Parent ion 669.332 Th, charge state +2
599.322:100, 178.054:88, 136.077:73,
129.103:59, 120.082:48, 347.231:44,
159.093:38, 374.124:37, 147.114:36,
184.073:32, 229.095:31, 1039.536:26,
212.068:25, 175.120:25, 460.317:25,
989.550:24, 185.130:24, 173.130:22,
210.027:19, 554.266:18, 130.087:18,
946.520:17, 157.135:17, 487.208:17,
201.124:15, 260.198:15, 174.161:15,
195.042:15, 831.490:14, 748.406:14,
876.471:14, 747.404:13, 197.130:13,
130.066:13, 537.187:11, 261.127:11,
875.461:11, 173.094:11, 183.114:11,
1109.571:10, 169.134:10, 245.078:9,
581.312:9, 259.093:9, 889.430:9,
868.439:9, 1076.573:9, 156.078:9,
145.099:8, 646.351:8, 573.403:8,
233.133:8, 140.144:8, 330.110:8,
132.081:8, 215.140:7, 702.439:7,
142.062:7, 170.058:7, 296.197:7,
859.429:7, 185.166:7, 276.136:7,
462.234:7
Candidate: NNYDEEIISLK
Confidence: 0.99
Competing matches: none
Monoisotopic mass: 1336.6511 Da
Bonds covered: 9 of 10
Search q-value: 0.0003
Organism: Homo sapiens
Neutral mass: 1336.649 Da
Order taken from the database: none
Marked peaks:
147.114  y1+
260.198  y2+
347.231  y3+
460.317  y4+
573.403  y5+
702.439  y6+
831.490  y7+
946.520  y8+
1109.571  y9+
229.095  b2+
129.103  y1-H2O+
130.087  y1-NH3+
212.068  b2-NH3+
374.124  internal DEE
487.208  internal DEEI
537.187  internal YDEE
136.077  imm(Y)

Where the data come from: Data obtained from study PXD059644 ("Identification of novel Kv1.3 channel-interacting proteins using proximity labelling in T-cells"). Biological source: Homo sapiens. Digested with trypsin. Acquisition was done on Q Exactive. Peaks come from MaxQuant's processed lists, in which most multiply charged fragments are given as 1+.